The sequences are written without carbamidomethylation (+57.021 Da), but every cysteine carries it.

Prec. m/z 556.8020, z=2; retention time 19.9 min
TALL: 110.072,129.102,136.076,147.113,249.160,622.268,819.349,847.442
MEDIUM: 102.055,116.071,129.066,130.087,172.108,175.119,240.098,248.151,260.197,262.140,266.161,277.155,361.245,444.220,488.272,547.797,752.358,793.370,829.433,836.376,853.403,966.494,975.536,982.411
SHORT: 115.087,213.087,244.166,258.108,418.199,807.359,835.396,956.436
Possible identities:
1. HKEELDTLK | 0.99
Modified residues: none
Calculated monoisotopic mass: 1111.5873 Da
Source protein: Angiopoietin-1 (ANGPT1, Q15389)
Position in protein: 205-213
Protein's organism: Homo sapiens
Observed mass: 1111.589 Da
Assigned peaks: {"102.06": "imm. E", "110.07": "imm. H", "129.10": "y1-H2O+", "130.09": "y1-NH3+", "147.11": "y1+", "248.15": "b2-H2O+", "260.20": "y2+", "266.16": "b2+", "361.25": "y3+", "418.20": "b7-H2O++", "488.27": "y8++", "547.80": "precursor-H2O++", "752.36": "b6+", "829.43": "y7-H2O+", "835.40": "b7-H2O+", "836.38": "b7-NH3+", "847.44": "y7+", "853.40": "b7+", "966.49": "b8+", "975.54": "y8+"}

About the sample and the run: Sample: Homo sapiens. The proteins had been digested by trypsin. Fragmentation used: HCD.